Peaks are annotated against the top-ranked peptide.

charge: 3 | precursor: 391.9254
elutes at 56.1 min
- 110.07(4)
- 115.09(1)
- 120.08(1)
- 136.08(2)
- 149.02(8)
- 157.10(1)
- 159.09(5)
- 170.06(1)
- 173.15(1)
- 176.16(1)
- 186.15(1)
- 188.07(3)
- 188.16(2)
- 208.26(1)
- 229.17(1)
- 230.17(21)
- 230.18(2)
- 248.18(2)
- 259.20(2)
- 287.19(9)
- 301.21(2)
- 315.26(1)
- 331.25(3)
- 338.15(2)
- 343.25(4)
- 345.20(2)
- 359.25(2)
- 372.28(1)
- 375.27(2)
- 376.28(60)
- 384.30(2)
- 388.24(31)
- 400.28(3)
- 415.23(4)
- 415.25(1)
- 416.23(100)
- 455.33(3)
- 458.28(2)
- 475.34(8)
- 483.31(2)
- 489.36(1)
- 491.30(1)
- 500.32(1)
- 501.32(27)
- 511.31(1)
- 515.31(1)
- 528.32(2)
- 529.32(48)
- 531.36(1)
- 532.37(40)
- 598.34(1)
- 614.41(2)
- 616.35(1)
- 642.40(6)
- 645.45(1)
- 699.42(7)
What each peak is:
- y1 +K(tmt), 376.28
- y2 +V, 475.34
- y3 +G, 532.37
- y4 +I, 645.45
- b1 +(tmt)-G, 287.19
- b2 +E, 416.23
- b3 +I, 529.32
- b4 +I, 642.40
- b5 +G, 699.42
- y1-NH3, 359.25
- b3-H2O, 511.31
- a1, 259.20
- a2, 388.24
- a3, 501.32
- a4, 614.41
- internal GV, 157.10
- tag ion, 230.17
Rank 1: (tmt)-GEIIGVK(tmt) (prob. 0.98)
Modifications: a TMT 6/10/11-plex tag on the N-terminus and a TMT 6/10/11-plex tag on K7
Formula: C48[13C]8H98N10[15N]2O14
Mass error: +0.8 ppm
Bonds covered: 6 of 6
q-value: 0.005
From protein: Inorganic pyrophosphatase (PPA1, Q15181)
Protein positions: 133-139

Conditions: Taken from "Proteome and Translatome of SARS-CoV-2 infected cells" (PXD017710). Source organism: Homo sapiens. Sample conditions: run type: fraction series; material: cells; fraction: 5. Protein digestion was performed with trypsin. Spectra were acquired by HCD fragmentation; the instrument was Q Exactive HF.